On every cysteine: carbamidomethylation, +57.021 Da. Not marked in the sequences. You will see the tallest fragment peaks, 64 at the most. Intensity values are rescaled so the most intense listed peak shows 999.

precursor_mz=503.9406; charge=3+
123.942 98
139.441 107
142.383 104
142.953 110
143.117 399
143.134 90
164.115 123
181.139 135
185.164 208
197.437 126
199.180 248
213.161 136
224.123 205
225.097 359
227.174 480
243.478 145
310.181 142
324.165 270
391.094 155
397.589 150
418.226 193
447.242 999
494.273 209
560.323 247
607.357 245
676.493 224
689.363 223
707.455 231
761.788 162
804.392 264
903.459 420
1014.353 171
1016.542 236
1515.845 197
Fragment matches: 181.139 -> y1, 310.181 -> y2, 447.242 -> y3, 224.123 -> y3²⁺, 560.323 -> y4, 689.363 -> y5, 804.392 -> y6, 903.459 -> y7, 1016.542 -> y8, 418.226 -> y10³⁺, 494.273 -> b5, 607.357 -> b6, 164.115 -> y1-NH3, 143.117 -> a2, 225.097 -> internal SH, 324.165 -> internal SHV
Rank 1: GISHVIVDEIHER(+6) - 0.99
Molecular formula: C59[13C]6H106N20O21 | Calculated monoisotopic mass: 1508.8043 Da | Precursor mass error: -2.8 ppm | Explained intensity: 60% | Bonds covered: 9 of 12 | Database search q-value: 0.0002 | Source protein: ATP-dependent RNA helicase A (DHX9, Q08211) | Protein's organism: Homo sapiens | Stretches of unproven order: G1-S3, H4-V5

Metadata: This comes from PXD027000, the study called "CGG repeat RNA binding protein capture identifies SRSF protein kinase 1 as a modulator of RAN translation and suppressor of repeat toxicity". Organism(s): Homo sapiens. Conditions of this sample: strain: HEK293T; material: cells; extract: FLAG pull-down of PP7-tagged RNA. Enzyme used for proteolysis: trypsin. Fragmentation was carried out by HCD, with Orbitrap Fusion as the instrument.